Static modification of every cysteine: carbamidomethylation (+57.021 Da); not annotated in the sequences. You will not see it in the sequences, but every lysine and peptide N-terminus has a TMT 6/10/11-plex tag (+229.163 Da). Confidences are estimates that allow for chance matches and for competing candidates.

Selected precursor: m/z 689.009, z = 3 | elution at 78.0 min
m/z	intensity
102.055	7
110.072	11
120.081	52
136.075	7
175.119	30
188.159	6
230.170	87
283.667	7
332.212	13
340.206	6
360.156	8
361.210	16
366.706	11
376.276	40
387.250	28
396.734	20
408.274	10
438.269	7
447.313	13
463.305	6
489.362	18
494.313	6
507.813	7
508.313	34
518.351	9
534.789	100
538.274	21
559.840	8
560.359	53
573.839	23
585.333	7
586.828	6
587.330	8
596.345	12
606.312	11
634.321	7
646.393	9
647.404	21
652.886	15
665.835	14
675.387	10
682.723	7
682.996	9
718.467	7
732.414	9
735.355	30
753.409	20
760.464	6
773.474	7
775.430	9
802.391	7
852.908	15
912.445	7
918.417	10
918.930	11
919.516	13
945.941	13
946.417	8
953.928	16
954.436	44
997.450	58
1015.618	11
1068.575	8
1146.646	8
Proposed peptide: MTGSEFDFEEMKR - confident, 99%
Chemical formula: C84[13C]8H143N19[15N]2O28S2 | Calculated mass: 2064.0062 Da | Backbone bonds with an ion: 8 of 12 | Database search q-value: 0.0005 | Taxon: Mus musculus | Observed mass: 2064.005 Da | Stretches of unproven order: G3-S4, F6-D7, F8-E9, M11-K12
Matched peaks: 102.055 = imm(E), 120.081 = imm(F), 175.119 = y_1, 230.170 = whole tag, 332.212 = y_3^2, 361.210 = b_1, 396.734 = y_4^2, 534.789 = y_6^2, 606.312 = b_4, 646.393 = y_3-NH3, 665.835 = y_8^2, 735.355 = b_5, 775.430 = y_4-NH3, 802.391 = y_11^2, 852.908 = y_12^2, 997.450 = b_7, 1068.575 = y_6

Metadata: The sample analysed here came from Mus musculus. Sample details: material: bone marrow myeloid progenitor cells (Lineage- Sca1- Kit+); genotypes mixed: control (Elp3 floxed) and Elp3-deficient (Elp3 floxed vav-iCre), 3 each. Enzymatic digestion was performed using trypsin. The data come from Q Exactive.